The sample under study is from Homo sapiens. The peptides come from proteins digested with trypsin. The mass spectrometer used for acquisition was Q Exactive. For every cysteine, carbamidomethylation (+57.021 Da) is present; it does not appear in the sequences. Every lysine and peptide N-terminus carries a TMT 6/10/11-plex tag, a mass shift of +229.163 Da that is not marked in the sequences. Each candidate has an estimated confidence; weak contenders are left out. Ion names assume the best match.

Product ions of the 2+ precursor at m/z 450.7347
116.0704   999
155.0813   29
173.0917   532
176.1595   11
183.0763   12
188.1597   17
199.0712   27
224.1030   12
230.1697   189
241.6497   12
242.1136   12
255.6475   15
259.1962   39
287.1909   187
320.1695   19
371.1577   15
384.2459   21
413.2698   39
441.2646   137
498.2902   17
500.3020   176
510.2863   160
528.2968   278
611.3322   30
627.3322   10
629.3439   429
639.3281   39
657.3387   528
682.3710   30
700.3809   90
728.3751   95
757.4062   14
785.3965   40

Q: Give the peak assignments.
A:
m/z 116.07: y1 +P
m/z 173.09: y2 +G
m/z 287.19: b1 +G
m/z 384.25: b2 +P
m/z 441.26: b3 +G
m/z 528.30: b4 +S
m/z 657.34: b5 +E
m/z 728.38: b6 +A
m/z 785.40: b7 +G
m/z 155.08: y2-H2O
m/z 510.29: b4-H2O
m/z 639.33: b5-H2O
m/z 259.20: a1
m/z 413.27: a3
m/z 500.30: a4
m/z 629.34: a5
m/z 700.38: a6
m/z 757.41: a7
m/z 224.10: PGS-H2O internal
m/z 242.11: PGS internal
m/z 371.16: PGSE internal
m/z 230.17: cleaved tag

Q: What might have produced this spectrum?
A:
- GPGSEAGP [99%]

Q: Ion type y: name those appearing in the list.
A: y1 and y2.

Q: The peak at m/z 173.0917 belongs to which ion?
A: Assignment for m/z 173.0917: y2, i.e. the last 2 residues (GP), charge 1+.